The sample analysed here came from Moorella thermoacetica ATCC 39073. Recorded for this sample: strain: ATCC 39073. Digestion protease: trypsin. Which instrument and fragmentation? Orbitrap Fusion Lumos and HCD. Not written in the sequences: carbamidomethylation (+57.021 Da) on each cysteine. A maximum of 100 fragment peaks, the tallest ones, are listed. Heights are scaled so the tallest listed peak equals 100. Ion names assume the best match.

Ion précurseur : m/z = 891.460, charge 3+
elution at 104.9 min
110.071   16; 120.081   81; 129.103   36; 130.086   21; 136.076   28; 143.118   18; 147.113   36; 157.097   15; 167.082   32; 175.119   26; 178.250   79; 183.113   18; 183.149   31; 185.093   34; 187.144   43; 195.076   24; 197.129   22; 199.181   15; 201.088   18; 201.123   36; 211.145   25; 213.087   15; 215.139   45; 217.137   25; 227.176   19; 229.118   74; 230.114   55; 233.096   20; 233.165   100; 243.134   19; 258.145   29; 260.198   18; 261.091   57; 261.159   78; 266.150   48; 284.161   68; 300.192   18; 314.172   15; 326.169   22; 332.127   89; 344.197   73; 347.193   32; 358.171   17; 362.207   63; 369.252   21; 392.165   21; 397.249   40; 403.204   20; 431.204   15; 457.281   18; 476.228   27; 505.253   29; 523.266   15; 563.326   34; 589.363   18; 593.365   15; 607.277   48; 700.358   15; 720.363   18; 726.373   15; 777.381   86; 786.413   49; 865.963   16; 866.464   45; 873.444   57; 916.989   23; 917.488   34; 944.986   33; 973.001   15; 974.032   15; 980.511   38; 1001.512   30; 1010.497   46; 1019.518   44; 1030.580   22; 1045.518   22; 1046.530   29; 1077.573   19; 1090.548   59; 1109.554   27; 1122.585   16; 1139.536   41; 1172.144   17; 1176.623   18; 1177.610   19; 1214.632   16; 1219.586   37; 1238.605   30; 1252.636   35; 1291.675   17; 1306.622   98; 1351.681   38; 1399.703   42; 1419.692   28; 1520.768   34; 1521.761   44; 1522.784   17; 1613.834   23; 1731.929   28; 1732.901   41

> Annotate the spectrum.
175.119 = y_1, 786.413 = y_7, 873.444 = y_8, 1010.497 = y_9, 1139.536 = y_10, 1252.636 = y_11, 1399.703 = y_12, 700.358 = y_12++, 1613.834 = y_14, 944.986 = y_16++, 1001.512 = y_17++, 1122.585 = y_19++, 230.114 = b_2, 358.171 = b_3, 213.087 = b_2-NH3, 110.071 = immonium H, 120.081 = immonium F

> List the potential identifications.
TQQAELIFQTLFLEHSPVSEAQR
Confidence: 0.99
Probably mixed in: FLTLSEAELGLMEAEK, charge 2, m/z 890.96; its peaks: 147.113 = y_1, 261.159 = b_2, 347.193 = y_3, 362.207 = b_3, 607.277 = y_5, 720.363 = y_6, 777.381 = y_7, 1090.548 = y_10, 1219.586 = y_11, 1306.622 = y_12